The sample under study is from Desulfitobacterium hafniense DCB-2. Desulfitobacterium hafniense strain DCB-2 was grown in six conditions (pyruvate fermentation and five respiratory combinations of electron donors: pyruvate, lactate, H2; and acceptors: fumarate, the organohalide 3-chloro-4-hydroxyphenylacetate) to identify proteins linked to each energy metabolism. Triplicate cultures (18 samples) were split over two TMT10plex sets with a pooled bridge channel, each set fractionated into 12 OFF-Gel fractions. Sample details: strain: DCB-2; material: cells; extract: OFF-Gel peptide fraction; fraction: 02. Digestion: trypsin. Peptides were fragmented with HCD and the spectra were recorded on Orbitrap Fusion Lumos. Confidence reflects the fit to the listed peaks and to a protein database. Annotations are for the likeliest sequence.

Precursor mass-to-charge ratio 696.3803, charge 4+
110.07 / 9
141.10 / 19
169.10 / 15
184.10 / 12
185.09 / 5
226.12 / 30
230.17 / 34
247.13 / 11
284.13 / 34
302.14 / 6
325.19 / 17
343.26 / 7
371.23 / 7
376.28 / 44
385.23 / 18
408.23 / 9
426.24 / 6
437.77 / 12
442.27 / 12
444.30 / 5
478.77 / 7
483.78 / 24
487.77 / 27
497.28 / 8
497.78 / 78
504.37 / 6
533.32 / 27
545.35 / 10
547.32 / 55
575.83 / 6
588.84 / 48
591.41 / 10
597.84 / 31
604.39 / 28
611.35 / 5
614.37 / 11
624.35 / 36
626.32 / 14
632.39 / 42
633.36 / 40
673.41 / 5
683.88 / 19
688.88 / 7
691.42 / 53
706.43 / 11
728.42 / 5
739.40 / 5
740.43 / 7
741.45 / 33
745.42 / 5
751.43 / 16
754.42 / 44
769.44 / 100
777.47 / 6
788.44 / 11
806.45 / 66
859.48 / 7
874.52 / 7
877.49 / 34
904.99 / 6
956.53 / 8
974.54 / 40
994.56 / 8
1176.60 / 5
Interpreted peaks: {"y1": 376.28, "y2": 604.39, "y3": 691.42, "y4": 806.45, "y5": 877.49, "y6": 974.54, "y6^2": 487.77, "y8": 1176.60, "b1": 343.26, "b2": 444.30, "b3": 545.35, "b4": 632.39, "b5": 769.44, "b5^2": 385.23, "b7": 994.56, "b7^2": 497.78, "b8^2": 547.32, "b9^2": 597.84, "b10^2": 633.36, "b12^2": 754.42, "b15^2": 904.99, "y3-18": 673.41, "y4-18": 788.44, "y5-18": 859.48, "y6-18": 956.53, "y6-18^2": 478.77, "b4-18": 614.37, "b5-18": 751.43, "b9-18^2": 588.84, "b10-18^2": 624.35, "b11-18^2": 688.88, "b12-18^2": 745.42, "a5": 741.45, "int(PA-28)": 141.10, "int(PA)": 169.10, "int(PQ)": 226.12, "int(DPA)": 284.13, "int(TAE)": 302.14, "int(PQV)": 325.19, "int(PQVT)": 426.24, "int(PQVTA)": 497.28, "int(PQVTAE)": 626.32, "imm. H": 110.07, "intact tag": 230.17}
Shortlist: {"[+229.1629]-LTTSHPQVTAELVSDPADSK[+100.0160]K[+229.1629]": "90%"}
Chemical formula: C115[13C]8H202N28[15N]2O42 | Monoisotopic mass: 2781.4802 Da | Error: +4.3 ppm | Intensity explained: 85% | Bond coverage: 17 of 20 | Organism: Desulfitobacterium hafniense